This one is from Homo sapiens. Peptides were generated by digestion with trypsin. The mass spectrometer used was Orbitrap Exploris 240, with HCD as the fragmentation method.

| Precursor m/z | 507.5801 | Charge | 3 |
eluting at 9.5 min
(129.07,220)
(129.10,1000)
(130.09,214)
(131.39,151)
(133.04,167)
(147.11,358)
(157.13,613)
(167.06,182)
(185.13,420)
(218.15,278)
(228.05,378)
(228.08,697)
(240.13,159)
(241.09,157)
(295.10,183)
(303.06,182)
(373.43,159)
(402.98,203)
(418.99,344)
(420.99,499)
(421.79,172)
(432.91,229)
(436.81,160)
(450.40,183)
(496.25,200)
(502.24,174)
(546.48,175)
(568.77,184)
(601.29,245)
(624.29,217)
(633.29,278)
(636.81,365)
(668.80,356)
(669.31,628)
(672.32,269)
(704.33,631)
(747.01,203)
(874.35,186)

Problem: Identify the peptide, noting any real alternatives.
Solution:
#1 LAAEEQQKEM[+15.9949]EAK, 0.99

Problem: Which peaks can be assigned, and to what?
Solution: 129.10 (y1-H2O+); 704.33 (y12++); 157.13 (a2+); 185.13 (b2+); 636.81 (y11-CH4SO++); 147.11 (y1+); 668.80 (y11++); 633.29 (y10++); 218.15 (y2+); 672.32 (y12-CH4SO++); 130.09 (y1-NH3+); 496.25 (b5-H2O+); 568.77 (y9++)